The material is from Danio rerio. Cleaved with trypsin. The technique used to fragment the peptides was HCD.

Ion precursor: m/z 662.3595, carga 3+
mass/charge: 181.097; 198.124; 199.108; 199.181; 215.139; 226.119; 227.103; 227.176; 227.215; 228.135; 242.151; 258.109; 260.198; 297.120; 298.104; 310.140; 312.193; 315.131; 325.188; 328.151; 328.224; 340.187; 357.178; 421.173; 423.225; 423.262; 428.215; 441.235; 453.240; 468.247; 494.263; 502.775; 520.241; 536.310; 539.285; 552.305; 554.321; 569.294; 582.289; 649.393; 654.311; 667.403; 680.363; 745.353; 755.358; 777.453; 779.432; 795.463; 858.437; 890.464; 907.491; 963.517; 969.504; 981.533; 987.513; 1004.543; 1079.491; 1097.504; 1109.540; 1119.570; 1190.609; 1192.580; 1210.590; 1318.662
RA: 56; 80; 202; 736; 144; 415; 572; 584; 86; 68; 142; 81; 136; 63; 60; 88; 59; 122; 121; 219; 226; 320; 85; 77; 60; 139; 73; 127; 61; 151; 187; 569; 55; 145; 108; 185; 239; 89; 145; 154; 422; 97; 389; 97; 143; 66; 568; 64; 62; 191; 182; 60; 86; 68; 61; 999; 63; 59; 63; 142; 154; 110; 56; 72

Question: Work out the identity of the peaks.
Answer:
- y2 +LK, 260.198
- y3 +Y, 423.262
- y4 +E, 552.305
- y5 +Q, 680.363
- y6 +V, 779.432
- y7 +Q, 907.491
- y8 +P, 1004.543
- y8 2+, 502.775
- y9 +D, 1119.570
- y10 +A, 1190.609
- y11 +Q, 1318.662
- b2 +LL, 227.176
- b3 +T, 328.224
- b5 +PE, 554.321
- b6 +I, 667.403
- b7 +Q, 795.463
- b9 +AD, 981.533
- y7-NH3, 890.464
- y8-NH3, 987.513
- y8-NH3 2+, 494.263
- b5-H2O, 536.310
- b6-H2O, 649.393
- b7-H2O, 777.453
- b9-H2O, 963.517
- a2, 199.181
- int TP-H2O, 181.097
- int PQ-CO, 198.124
- int TP, 199.108
- int LT, 215.139
- int PQ, 226.119
- int PE, 227.103
- int QV, 228.135
- int IQ, 242.151
- int QE, 258.109
- int TPE-H2O, 310.140
- int LTP, 312.193
- int QAD, 315.131
- int PQV, 325.188
- int TPE, 328.151
- int PEI, 340.187
- int VQE, 357.178
- int QEY, 421.173
- int IQAD, 428.215
- int LTPE, 441.235
- int PEIQ, 468.247
- int VQEY, 520.241
- int PEIQA, 539.285
- int PQVQE, 582.289
- int PEIQAD, 654.311
- int PQVQEY, 745.353

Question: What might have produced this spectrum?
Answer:
- LLTPEIQADPQVQEYLK: near certain, 99%

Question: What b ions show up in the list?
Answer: b2, b3, b5, b6, b7 and b9.

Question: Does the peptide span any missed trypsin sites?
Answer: No missed sites.

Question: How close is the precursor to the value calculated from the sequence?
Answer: The theoretical m/z is 662.3578, which gives an error of +2.5 ppm.

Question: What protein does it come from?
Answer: Inactive all-trans-retinol 13,14-reductase (retsatl, B0S6C5), residues 357 to 373.